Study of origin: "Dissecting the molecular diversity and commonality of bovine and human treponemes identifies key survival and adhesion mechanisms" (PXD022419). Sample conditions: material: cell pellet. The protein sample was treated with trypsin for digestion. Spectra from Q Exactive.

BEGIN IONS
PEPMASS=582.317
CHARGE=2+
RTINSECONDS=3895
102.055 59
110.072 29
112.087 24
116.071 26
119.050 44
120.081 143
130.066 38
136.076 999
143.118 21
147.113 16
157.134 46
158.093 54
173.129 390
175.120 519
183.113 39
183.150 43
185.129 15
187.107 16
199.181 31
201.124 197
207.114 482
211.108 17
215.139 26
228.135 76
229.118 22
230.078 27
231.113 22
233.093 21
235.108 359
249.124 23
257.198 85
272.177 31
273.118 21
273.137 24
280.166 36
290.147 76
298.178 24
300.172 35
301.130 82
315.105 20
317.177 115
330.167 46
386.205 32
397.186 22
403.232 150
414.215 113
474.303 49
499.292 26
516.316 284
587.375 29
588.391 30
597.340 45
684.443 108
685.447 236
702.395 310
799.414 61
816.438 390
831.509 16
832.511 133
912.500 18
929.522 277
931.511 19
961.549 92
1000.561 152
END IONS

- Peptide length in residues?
  9 residues long.

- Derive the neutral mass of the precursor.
  1162.619 Da, which is the difference m/z − 1.00728 multiplied by 2.

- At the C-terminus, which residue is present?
  Arginine (R)

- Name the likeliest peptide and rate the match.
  {"YALNWLIDR": 0.99}

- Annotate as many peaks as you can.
  136.076 imm. Y | 175.120 y1 | 207.114 a2 | 816.438 y6 | 235.108 b2 | 702.395 y5 | 516.316 y4 | 929.522 y7 | 1000.561 y8 | 403.232 y3 | 414.215 int LNW | 301.130 int NW | 228.135 int LN | 290.147 y2 | 799.414 y6-NH3 | 158.093 y1-NH3 | 157.134 int AL-CO | 300.172 int WL | 386.205 y3-NH3 | 272.177 int WL-CO | 499.292 y4-NH3 | 273.137 int NW-CO | 112.087 imm. R-NH3 | 229.118 int ID | 273.118 y2-NH3 | 912.500 y7-NH3 | 185.129 int AL
Probably co-isolated: SLEFPLSIVR (2+), giving 201.124 b2 | 330.167 b3 | 474.303 y4 | 684.443 y6 | 831.509 y7